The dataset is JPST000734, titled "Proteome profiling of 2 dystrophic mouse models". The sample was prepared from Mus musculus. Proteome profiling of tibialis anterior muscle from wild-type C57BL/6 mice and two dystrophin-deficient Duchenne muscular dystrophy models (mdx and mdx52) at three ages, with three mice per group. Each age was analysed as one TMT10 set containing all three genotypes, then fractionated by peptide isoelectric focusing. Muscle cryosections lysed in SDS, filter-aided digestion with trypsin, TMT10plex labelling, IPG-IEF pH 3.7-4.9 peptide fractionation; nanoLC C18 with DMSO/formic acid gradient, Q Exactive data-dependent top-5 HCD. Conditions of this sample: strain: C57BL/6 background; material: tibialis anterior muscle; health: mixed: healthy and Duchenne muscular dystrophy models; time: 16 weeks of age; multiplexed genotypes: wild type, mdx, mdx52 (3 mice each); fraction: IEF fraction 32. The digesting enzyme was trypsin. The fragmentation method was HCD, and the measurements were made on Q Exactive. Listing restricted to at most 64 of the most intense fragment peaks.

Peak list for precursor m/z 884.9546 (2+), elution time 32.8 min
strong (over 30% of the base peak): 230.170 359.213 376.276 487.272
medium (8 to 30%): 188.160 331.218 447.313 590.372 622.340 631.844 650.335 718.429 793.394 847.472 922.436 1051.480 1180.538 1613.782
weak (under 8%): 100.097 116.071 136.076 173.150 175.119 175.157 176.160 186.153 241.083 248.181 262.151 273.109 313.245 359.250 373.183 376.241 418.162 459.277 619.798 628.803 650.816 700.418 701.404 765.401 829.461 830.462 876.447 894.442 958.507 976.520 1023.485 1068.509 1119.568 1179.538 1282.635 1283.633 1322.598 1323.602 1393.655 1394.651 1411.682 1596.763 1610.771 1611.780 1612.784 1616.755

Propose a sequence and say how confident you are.
[TMT6plex]-EQYE[Methyl]EEQE[Methyl]AK[TMT6plex] [fairly high, 90%]

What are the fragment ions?
376.276 = y1 +K[TMT6plex], 447.313 = y2 +A, 590.372 = y3 +E[Methyl], 718.429 = y4 +Q, 847.472 = y5 +E, 976.520 = y6 +E, 1119.568 = y7 +E[Methyl], 1282.635 = y8 +Y, 359.213 = b1 +[TMT6plex]-E, 487.272 = b2 +Q, 650.335 = b3 +Y, 793.394 = b4 +E[Methyl], 922.436 = b5 +E, 1051.480 = b6 +E, 1179.538 = b7 +Q, 1322.598 = b8 +E[Methyl], 359.250 = y1-NH3, 700.418 = y4-H2O, 701.404 = y4-NH3, 829.461 = y5-H2O, 958.507 = y6-H2O, 331.218 = a1, 459.277 = a2, 622.340 = a3, 765.401 = a4, 894.442 = a5, 1023.485 = a6, 876.447 = parent-NH3++, 273.109 = int. E[Methyl]E, 136.076 = Imm-Y, 230.170 = tag ion, 1180.538 = b7 iso1, 1283.633 = y8 iso1, 1323.602 = b8 iso1

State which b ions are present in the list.
b1, b2, b3, b4, b5, b6, b7 and b8.

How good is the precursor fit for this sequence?
The m/z calculates to 884.9539, so the error is +0.8 ppm.